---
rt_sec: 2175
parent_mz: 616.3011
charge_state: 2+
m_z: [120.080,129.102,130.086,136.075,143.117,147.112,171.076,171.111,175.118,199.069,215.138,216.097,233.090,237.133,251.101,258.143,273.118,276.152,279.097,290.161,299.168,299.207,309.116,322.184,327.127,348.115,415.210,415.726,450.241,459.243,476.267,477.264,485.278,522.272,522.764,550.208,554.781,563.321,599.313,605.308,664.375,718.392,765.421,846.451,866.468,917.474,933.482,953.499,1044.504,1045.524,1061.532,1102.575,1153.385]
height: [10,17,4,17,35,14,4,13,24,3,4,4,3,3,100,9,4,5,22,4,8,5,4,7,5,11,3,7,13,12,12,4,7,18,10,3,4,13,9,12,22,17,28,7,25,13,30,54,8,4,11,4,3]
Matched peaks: {"120.080": "Imm-F", "136.075": "Imm-Y", "175.118": "y1", "215.138": "internal TL", "251.101": "a2", "279.097": "b2", "322.184": "y2", "348.115": "b3-H2O", "450.241": "y3", "550.208": "b5-H2O", "563.321": "y4", "664.375": "y5", "765.421": "y6", "866.468": "y7", "953.499": "y8"}
Peptide matches:
1. DYSTTTLQFR	99%
Elemental formula: C54H82N14O19; Precursor error: -0.3 ppm; Cleavages seen: 8 of 9; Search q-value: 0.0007; Protein: UBX domain-containing protein 1 (ubxn-1, Q9TXH9); Protein's organism: Caenorhabditis elegans; Neutral mass: 1230.588 Da

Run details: Species: Caenorhabditis elegans. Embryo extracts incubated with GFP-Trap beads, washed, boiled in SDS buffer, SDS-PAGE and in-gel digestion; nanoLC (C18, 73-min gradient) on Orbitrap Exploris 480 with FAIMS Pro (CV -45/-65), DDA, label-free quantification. Sample conditions: material: embryos; treatment: heat stress (26 °C); extract: GFP-Trap immunoprecipitation. Proteins were subjected to digestion with trypsin. Peptides were fragmented with HCD and the spectra were recorded on Orbitrap Exploris 480.